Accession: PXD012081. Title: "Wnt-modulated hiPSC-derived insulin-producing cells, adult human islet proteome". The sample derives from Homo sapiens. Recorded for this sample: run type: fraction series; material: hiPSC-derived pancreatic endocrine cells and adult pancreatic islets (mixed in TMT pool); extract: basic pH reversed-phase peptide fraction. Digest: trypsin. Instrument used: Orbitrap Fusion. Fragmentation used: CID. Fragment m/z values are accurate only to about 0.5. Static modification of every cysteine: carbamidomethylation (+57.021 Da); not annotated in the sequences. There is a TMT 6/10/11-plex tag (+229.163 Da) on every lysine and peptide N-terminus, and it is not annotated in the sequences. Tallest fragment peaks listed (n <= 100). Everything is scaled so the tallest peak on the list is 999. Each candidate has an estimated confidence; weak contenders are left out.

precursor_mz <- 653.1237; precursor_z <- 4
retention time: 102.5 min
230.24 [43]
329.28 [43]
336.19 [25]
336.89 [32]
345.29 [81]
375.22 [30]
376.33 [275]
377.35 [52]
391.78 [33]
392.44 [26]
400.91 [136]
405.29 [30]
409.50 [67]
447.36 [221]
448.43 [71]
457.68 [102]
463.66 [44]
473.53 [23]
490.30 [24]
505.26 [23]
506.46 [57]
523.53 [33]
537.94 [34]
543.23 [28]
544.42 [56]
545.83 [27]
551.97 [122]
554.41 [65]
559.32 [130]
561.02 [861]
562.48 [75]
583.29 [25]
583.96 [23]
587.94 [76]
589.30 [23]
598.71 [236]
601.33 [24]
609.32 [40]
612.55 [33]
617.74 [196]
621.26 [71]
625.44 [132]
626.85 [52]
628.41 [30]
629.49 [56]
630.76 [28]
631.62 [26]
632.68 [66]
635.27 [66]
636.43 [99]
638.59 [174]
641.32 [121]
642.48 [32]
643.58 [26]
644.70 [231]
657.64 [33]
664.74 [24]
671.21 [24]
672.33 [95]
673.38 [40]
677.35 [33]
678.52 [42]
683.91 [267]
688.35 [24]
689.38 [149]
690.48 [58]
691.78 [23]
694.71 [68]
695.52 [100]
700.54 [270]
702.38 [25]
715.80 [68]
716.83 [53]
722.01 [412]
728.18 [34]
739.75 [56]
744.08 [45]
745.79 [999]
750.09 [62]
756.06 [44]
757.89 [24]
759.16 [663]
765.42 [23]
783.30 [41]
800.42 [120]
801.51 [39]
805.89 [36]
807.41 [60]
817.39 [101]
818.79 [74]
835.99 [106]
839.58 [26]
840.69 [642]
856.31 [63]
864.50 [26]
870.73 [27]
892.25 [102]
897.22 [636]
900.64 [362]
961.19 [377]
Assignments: 376.33 is y1 +K | 447.36 is y2 +A | 689.38 is y4 +QN | 817.39 is y5 +Q | 688.35 is b4 | 638.59 is b7++ +KET | 759.16 is b9++ +LQ | 840.69 is b10++ +Y | 897.22 is b11++ +L | 961.19 is b12++ +Q | 672.33 is y4-NH3 | 800.42 is y5-NH3 | 377.35 is y1 isotope | 448.43 is y2 isotope | 673.38 is y4-NH3 isotope | 690.48 is y4 isotope | 801.51 is y5-NH3 isotope
Possible sequences:
* LTEDKETLQYLQQNAK (confidence 99%)
Mods: only the fixed ones
Error: -0.9 ppm
Backbone bonds with an ion: 8 of 15
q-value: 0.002
Neutral mass: 2608.466 Da